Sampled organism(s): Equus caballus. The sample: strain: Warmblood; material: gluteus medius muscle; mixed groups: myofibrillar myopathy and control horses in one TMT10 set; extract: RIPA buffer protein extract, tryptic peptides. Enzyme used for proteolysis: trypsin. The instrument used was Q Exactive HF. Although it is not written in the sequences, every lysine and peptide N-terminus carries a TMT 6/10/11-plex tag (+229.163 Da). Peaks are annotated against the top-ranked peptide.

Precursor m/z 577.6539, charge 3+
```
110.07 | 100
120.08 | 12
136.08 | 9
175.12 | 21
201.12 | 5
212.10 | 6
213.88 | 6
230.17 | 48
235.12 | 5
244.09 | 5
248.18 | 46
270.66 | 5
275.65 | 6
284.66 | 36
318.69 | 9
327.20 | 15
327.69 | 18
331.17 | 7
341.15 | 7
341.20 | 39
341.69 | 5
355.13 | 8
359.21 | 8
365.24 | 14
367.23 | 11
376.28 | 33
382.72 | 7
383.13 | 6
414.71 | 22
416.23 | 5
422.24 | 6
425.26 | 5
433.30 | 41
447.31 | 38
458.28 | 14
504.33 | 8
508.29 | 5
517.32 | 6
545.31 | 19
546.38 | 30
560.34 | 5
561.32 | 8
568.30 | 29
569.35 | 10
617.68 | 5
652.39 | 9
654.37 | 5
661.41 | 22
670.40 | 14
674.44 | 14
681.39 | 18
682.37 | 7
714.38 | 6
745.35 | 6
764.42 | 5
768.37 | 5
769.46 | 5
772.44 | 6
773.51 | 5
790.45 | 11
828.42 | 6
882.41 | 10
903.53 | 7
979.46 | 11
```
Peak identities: y1 +K = 376.28, y2 +G = 433.30, y3 +L = 546.38, y4 +D = 661.41, y5 +E = 790.45, y6 +L = 903.53, b1 +H = 367.23, b3 +SN = 568.30, b3 2+ = 284.66, b4 +L = 681.39, b4 2+ = 341.20, b5 +M(+15.99) = 828.42, b5 2+ = 414.71, y5-H2O = 772.44, b3-H2O 2+ = 275.65, b5-CH4SO = 764.42, Imm-H = 110.07, tag ion = 230.17
Candidate: HSNLM(+15.99)LEDLGK
Certainty: 0.99
Runners-up: none
PTMs: oxidation on M5
Molecular formula: C69[13C]8H129N17[15N]2O23S
Calculated monoisotopic mass: 1729.9439 Da
Mass error: -2.3 ppm
Share of listed intensity explained: 51%
Cleavages seen: 9 of 10
Precursor neutral mass: 1729.940 Da
Order not shown by the fragments: S2-N3
Probable second peptide in the scan: LDSHAPNEMLYGR (3+, m/z 577.96): y1 = 175.12, b2 = 458.28, y4 = 508.29, b3 = 545.31, b4 = 682.37, y6 = 768.37, y7 = 882.41, y8 = 979.46